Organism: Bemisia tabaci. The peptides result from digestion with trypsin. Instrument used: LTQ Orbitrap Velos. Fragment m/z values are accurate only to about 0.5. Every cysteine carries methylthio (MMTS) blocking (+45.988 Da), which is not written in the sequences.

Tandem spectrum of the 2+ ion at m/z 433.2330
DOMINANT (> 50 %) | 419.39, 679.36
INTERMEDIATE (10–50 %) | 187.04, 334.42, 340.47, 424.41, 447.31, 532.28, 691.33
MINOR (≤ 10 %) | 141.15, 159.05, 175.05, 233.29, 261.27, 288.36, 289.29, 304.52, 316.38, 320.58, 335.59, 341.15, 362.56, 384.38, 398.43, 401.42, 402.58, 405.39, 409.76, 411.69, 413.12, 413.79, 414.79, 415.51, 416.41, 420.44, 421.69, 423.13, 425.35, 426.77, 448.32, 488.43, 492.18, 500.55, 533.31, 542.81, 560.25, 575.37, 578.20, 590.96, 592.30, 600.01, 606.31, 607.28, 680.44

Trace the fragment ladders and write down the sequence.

Converting the precursor at m/z 433.2330 (2+) to neutral mass gives 864.451 Da.

y ions, from the C-terminus, starting at water plus a proton (19.018):
y1 175.05: +156.03 = R
y2 288.36: +113.31 = L/I
y3 419.39: +131.03 = M
y4 532.28: +112.89 = L/I
y5 679.36: +147.08 = F
Intact peptide (MH+) less the final y ion: 186.10 = a gap, perhaps W, or A + D, or E + G, or S + V

b ions read from the N-terminal end; the starting point is a proton (1.007):
b ion 187.04: +186.03 = a gap, perhaps W, or A + D, or E + G, or S + V
b ion 447.31: +260.27 = a gap, perhaps E + M, or F + L/I, or L/I + M(+15.99), or P + Y
b ion 578.20: +130.89 = M
b ion 691.33: +113.13 = L/I
MH+ minus water minus the last b ion: 156.12 = R

From these steps alone: {186.03}FLMLR. L is written for L/I.

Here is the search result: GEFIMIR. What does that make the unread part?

186.03: GE, 186.064 by calculation
The whole peptide comes to 864.453 Da, against 864.451 measured.

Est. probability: 99%
Fragment annotation: {"a2": 159.05, "y1": 175.05, "b2": 187.04, "y2": 288.36, "y5++": 340.47, "y3": 419.39, "y3 M+1": 420.44, "p-H2O++": 424.41, "b4": 447.31, "b4 M+1": 448.32, "y4": 532.28, "y4 M+1": 533.31, "b5": 578.20, "y5": 679.36, "y5 M+1": 680.44, "b6": 691.33}